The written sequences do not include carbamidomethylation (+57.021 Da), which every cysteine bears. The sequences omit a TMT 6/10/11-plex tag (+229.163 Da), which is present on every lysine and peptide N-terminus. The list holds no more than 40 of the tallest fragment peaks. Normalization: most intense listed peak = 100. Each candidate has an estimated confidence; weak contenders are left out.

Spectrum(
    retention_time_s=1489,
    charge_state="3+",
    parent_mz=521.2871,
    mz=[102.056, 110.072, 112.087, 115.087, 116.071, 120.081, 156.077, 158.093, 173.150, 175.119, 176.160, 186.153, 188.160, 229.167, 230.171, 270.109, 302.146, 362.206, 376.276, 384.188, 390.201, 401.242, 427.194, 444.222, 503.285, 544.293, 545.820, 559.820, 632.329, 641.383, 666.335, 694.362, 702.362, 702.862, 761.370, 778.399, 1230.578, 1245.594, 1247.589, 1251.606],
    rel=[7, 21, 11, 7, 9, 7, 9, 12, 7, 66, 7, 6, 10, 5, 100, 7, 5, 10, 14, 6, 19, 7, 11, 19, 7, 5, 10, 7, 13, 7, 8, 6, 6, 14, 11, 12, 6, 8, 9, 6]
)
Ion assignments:
102.056  imm E
112.087  imm R-NH3
158.093  y1-NH3
175.119  y1
230.171  intact tag
270.109  PGD internal
362.206  a1
390.201  b1
401.242  y5++
427.194  y4-NH3
444.222  y4
503.285  b2
559.820  b5++
632.329  b3
641.383  EKPG internal
761.370  b4
Putative IDs: {"CLEEKPGDR": "99%"}
Modifications: only the fixed ones | Calculated monoisotopic mass: 1560.8336 Da | Precursor error: +3.8 ppm | Matched intensity: 61% | Bonds covered: 6 of 8 | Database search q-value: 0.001 | Specificity: one end was not made by the enzyme | Order taken from the database: P6-D8

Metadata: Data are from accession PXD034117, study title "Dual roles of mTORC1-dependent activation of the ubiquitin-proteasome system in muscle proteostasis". Biological source: Mus musculus. Recorded for this sample: material: skeletal muscle. Protease for the digest: trypsin. Data acquired on Q Exactive HF.